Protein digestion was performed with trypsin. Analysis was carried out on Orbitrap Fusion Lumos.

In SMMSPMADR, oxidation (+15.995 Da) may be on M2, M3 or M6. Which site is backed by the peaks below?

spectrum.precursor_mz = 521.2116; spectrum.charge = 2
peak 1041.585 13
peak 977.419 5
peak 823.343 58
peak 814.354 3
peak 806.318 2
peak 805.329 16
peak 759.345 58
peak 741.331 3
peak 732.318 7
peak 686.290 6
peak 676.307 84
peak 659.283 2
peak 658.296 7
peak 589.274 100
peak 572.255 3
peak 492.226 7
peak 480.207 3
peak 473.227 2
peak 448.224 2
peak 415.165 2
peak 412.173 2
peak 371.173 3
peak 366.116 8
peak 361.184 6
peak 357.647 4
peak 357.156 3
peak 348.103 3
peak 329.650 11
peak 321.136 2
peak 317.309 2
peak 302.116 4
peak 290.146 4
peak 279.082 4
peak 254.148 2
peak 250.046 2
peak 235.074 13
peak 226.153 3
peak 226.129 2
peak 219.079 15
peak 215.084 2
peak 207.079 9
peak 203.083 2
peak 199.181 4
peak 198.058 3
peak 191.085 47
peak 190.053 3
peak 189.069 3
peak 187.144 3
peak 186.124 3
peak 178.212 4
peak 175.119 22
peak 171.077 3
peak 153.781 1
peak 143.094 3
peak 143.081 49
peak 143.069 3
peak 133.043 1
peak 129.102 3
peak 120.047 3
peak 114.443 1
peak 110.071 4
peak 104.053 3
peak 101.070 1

The modification lies on M3, hence SMM[Oxidation]SPMADR. There is a fit between b2+ at 219.079, y7++ at 412.173 and y7+ at 823.343 and M3, and none between b2+ at 219.079, y7++ at 412.173 and y7+ at 823.343 and M2. The site that agrees with b3+ at 366.116, y5+ at 589.274 and y6+ at 676.307 is M3 and not M6.

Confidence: 0.99
Annotated peaks: 175.119 is y1+; 290.146 is y2+; 361.184 is y3+; 492.226 is y4+; 589.274 is y5+; 676.307 is y6+; 823.343 is y7+; 412.173 is y7++; 219.079 is b2+; 366.116 is b3+; 572.255 is y5-NH3+; 658.296 is y6-H2O+; 659.283 is y6-NH3+; 329.650 is y6-H2O++; 759.345 is y7-CH4SO+; 805.329 is y7-H2O+; 806.318 is y7-NH3+; 302.116 is b3-CH4SO+; 348.103 is b3-H2O+; 191.085 is a2+; 203.083 is internal-MA; 207.079 is internal-M[Oxidation]S-CO; 235.074 is internal-M[Oxidation]S; 279.082 is internal-MM[Oxidation]; 415.165 is internal-PMAD; 104.053 is Imm-M